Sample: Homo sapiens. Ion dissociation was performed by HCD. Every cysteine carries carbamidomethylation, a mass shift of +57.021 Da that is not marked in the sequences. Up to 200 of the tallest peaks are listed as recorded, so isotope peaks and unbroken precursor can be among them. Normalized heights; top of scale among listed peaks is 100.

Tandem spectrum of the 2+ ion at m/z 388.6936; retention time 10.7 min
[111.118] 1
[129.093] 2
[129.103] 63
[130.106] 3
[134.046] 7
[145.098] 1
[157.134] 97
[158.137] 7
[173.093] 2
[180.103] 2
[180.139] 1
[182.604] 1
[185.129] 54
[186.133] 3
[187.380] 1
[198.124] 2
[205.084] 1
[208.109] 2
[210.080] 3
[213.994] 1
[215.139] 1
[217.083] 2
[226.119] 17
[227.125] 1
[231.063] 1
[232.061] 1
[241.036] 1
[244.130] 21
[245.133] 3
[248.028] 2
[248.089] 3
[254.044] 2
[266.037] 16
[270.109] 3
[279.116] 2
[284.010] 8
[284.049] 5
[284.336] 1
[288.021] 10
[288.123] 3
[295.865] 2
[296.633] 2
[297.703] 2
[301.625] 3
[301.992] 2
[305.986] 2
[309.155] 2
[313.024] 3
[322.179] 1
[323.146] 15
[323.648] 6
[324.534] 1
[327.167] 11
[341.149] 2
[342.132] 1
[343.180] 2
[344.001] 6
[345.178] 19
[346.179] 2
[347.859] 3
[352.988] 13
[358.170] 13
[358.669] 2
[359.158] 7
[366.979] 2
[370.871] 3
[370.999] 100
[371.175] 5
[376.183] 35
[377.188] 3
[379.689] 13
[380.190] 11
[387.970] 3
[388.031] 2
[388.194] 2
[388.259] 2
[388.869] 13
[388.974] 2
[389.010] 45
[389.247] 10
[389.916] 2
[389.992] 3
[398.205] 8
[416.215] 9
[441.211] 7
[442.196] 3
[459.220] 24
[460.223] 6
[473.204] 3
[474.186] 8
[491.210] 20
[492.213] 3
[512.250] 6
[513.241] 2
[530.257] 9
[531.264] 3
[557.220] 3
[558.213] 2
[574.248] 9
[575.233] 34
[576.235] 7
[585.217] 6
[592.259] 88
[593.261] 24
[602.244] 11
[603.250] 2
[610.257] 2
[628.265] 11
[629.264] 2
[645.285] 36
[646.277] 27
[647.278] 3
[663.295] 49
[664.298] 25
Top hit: LATDKND
Conf.: 99%
PTMs: none | Formula: C31H53N9O14 | Theoretical neutral mass: 775.3712 Da | Mass error: +1.9 ppm | Share of listed intensity explained: 58% | From protein: Ferritin heavy chain (FTH1, P02794) | Location: 121-127 | Organism: Homo sapiens
Peak annotations: 157.134 -> a2; 592.259 -> y5; 185.129 -> b2; 663.295 -> y6; 645.285 -> y6-H2O; 376.183 -> y3; 575.233 -> y5-NH3; 664.298 -> y6 iso1; 459.220 -> int. TDKN; 593.261 -> y5 iso1; 244.130 -> int. DK; 491.210 -> y4; 345.178 -> int. TDK; 323.146 -> y6-H2O++; 379.689 -> precursor-H2O++; 358.170 -> y3-H2O; 327.167 -> int. TDK-H2O; 380.190 -> precursor-H2O++ iso1; 574.248 -> y5-H2O; 416.215 -> int. ATDK; 474.186 -> y4-NH3; 134.046 -> y1; 158.137 -> a2 iso1; 576.235 -> y5-NH3 iso1; 359.158 -> y3-NH3; 460.223 -> int. TDKN iso1; 323.648 -> y6-H2O++ iso1; 377.188 -> y3 iso1; 248.089 -> y2; 186.133 -> b2 iso1; 473.204 -> y4-H2O; 492.213 -> y4 iso1; 245.133 -> int. DK iso1; 288.123 -> y5-NH3++; 173.093 -> int. AT; 217.083 -> int. TD; 346.179 -> int. TDK iso1; 296.633 -> y5++; 231.063 -> y2-NH3; 322.179 -> b6++; 145.098 -> int. AT-CO